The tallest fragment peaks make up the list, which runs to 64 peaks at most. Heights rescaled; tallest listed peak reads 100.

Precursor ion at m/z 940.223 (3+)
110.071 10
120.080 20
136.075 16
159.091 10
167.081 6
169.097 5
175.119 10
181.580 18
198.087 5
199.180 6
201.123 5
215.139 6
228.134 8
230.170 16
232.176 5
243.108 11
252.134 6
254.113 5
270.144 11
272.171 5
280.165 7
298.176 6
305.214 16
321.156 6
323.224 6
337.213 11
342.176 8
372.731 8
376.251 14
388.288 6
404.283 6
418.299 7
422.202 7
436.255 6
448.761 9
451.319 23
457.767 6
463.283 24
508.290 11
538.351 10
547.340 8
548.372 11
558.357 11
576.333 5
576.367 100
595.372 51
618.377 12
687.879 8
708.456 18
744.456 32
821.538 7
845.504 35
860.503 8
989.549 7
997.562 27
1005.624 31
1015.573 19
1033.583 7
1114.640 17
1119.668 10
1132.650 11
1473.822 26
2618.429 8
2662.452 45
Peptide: [TMTpro]-ASIPATSTVQNVLINPSLIGSK[TMTpro]
Estimated confidence: 99%
PTMs: a TMTpro tag on the N-terminus and a TMTpro tag on K22 | Formula: C113[13C]14H218N28[15N]4O38 | Theoretical neutral mass: 2817.6461 Da | Explained intensity: 60% | Cleavages seen: 15 of 21 | Protein: Transcription initiation factor TFIID subunit 9 (Taf9, Q8VI33) | Protein positions: 201-222 | Measured neutral mass: 2817.647 Da
Fragment annotation:
110.071 10 n/a
120.080 20 n/a
136.075 16 n/a
159.091 10 n/a
167.081 6 n/a
169.097 5 internal-PA
175.119 10 n/a
181.580 18 n/a
198.087 5 n/a
199.180 6 n/a
201.123 5 internal-SI
215.139 6 n/a
228.134 8 internal-VQ
230.170 16 n/a
232.176 5 n/a
243.108 11 internal-QN
252.134 6 internal-PAT-H2O
254.113 5 n/a
270.144 11 internal-PAT
272.171 5 n/a
280.165 7 internal-SIP-H2O
298.176 6 internal-SIP
305.214 16 cleaved tag
321.156 6 n/a
323.224 6 n/a
337.213 11 n/a
342.176 8 internal-VQN
372.731 8 n/a
376.251 14 b1
388.288 6 n/a
404.283 6 n/a
418.299 7 n/a
422.202 7 n/a
436.255 6 n/a
448.761 9 n/a
451.319 23 y1
457.767 6 n/a
463.283 24 b2
508.290 11 n/a
538.351 10 y2
547.340 8 n/a
548.372 11 a3
558.357 11 b3-H2O
576.333 5 n/a
576.367 100 b3
595.372 51 y3
618.377 12 n/a
687.879 8 n/a
708.456 18 y4
744.456 32 b5
821.538 7 y5
845.504 35 b6
860.503 8 n/a
989.549 7 n/a
997.562 27 n/a
1005.624 31 y7
1015.573 19 b8-H2O
1033.583 7 b8
1114.640 17 b9-H2O
1119.668 10 y8
1132.650 11 b9
1473.822 26 b12
2618.429 8 n/a
2662.452 45 n/a

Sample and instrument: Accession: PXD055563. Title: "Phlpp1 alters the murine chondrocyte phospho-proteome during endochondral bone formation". Source species: Mus musculus. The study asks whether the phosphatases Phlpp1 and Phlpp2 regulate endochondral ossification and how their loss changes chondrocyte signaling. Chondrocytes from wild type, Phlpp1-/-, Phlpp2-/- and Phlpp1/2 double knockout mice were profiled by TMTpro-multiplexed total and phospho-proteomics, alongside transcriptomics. Sample conditions: material: chondrocytes; extract: total protein (unenriched); fraction: 07. The proteins were cleaved with trypsin. Spectra were acquired on Orbitrap Fusion Lumos.